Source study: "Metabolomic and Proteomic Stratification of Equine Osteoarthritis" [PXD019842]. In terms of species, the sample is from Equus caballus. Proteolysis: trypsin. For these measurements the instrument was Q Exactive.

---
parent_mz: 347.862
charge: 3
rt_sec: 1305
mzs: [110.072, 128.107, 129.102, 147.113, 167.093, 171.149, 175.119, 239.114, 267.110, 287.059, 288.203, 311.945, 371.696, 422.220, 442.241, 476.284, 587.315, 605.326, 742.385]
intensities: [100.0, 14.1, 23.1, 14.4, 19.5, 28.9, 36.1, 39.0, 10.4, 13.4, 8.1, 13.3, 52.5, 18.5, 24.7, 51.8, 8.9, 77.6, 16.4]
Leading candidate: VVTHESTIR [confident]
PTMs: none | Elemental formula: C44H76N14O15 | Share of listed intensity explained: 79% | Cleavages seen: 6 of 8 | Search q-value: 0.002 | From protein: Fibrinogen gamma chain (FGG, F6W2Y1) | Taxon: Equus caballus | Precursor neutral mass: 1040.564 Da | Specificity: one end was not made by the enzyme
Marked peaks:
175.119 y(1)+
288.203 y(2)+
476.284 y(4)+
605.326 y(5)+
742.385 y(6)+
371.696 y(6)++
422.220 y(7)++
587.315 y(5)-H2O+
171.149 a(2)+
239.114 int(TH)
267.110 int(HE)
110.072 imm(H)